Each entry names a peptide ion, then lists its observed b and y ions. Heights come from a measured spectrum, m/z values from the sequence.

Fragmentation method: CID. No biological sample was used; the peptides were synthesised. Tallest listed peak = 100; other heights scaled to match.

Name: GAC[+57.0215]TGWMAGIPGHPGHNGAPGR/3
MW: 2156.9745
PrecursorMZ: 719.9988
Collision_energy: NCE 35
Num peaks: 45
229.130 1 y5(2+)
232.140 1 y2
286.151 1 y6(2+)
289.096 1 b3
329.193 1 y3
354.680 1 y7(2+)
383.191 1 y8(2+)
390.144 1 b4
400.230 1 y4
431.718 5 y9(2+)
447.166 1 b5
457.252 1 y5
500.247 2 y10(2+)
528.758 1 y11(2+)
571.295 2 y6
577.284 100 y12(2+)
633.245 4 b6
633.826 5 y13(2+)
648.784 1 b13(2+)
662.337 27 y14(2+)
697.311 1 b14(2+)
697.855 41 y15(2+)
708.354 6 y7
725.821 1 b15(2+)
763.376 47 y16(2+)
764.285 10 b7
765.375 3 y8
794.351 1 b16(2+)
835.323 6 b8
862.428 6 y9
879.883 1 b18(2+)
892.344 3 b9
915.402 1 b19(2+)
935.450 21 y19(2+)
963.928 1 b20(2+)
992.439 1 b21(2+)
999.487 1 y10
1005.428 16 b10
1015.465 3 y20(2+)
1056.508 1 y11
1102.481 1 b11
1153.561 2 y12
1159.502 1 b12
1266.645 1 y13
1296.561 1 b13

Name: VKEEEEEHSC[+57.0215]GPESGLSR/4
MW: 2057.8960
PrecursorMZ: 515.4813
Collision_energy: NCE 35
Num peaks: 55
175.119 2 y1
179.110 1 b3(2+)
188.121 1 y3(2+)
216.632 3 y4(2+)
228.171 4 b2
260.148 14 y5(2+)
262.151 18 y2
308.153 1 b5(2+)
324.669 1 y6(2+)
337.486 1 b8(3+)
357.213 2 b3
366.496 1 b9(3+)
372.674 1 b6(2+)
373.196 1 y7(2+)
375.235 16 y3
396.181 1 y11(3+)
419.840 1 b10(3+)
432.257 21 y4
437.195 2 b7(2+)
438.847 3 b11(3+)
439.195 3 y12(3+)
471.198 5 b12(3+)
481.722 3 y9(2+)
482.209 2 y13(3+)
486.256 8 b4
505.725 3 b8(2+)
519.289 1 y5
525.223 1 y14(3+)
525.238 1 y10(2+)
543.223 29 b14(3+)
549.241 3 b9(2+)
562.230 7 b15(3+)
568.237 1 y15(3+)
593.767 8 y11(2+)
611.251 1 y16(3+)
615.298 3 b5
629.256 13 b10(2+)
648.331 9 y6
653.950 1 y17(3+)
657.767 100 b11(2+)
658.288 100 y12(2+)
706.293 2 b12(2+)
722.810 1 y13(2+)
744.341 4 b6
745.384 2 y7
770.815 41 b13(2+)
787.331 1 y14(2+)
802.405 1 y8
814.331 6 b14(2+)
842.841 13 b15(2+)
873.384 1 b7
916.374 1 y16(2+)
942.899 1 b17(2+)
962.436 1 y9
1186.527 1 y11

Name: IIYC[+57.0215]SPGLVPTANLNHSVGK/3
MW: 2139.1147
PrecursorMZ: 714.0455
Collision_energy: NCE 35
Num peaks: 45
195.621 1 y4(2+)
204.134 1 y2
227.175 3 b2
264.150 1 y5(2+)
303.203 1 y3
321.172 1 y6(2+)
377.714 1 y7(2+)
390.235 2 y4
390.239 2 b3
434.735 1 y8(2+)
470.254 1 y9(2+)
527.294 1 y5
550.269 2 b4
569.304 1 y11(2+)
618.838 1 y12(2+)
637.301 2 b5
641.337 1 y6
675.380 1 y13(2+)
703.891 1 y14(2+)
734.354 1 b6
752.418 19 y15(2+)
791.376 1 b7
795.934 35 y16(2+)
868.464 3 y8
875.949 26 y17(2+)
875.951 26 b16(2+)
904.460 2 b8
939.501 1 y9
957.481 100 y18(2+)
969.001 1 b18(2+)
997.512 1 b19(2+)
1003.528 2 b9
1014.023 2 y19(2+)
1040.548 1 y10
1100.581 1 b10
1137.601 5 y11
1201.629 1 b11
1236.670 1 y12
1272.666 1 b12
1349.754 1 y13
1386.709 1 b13
1406.775 1 y14
1503.828 1 y15
1590.860 1 y16
1613.836 1 b15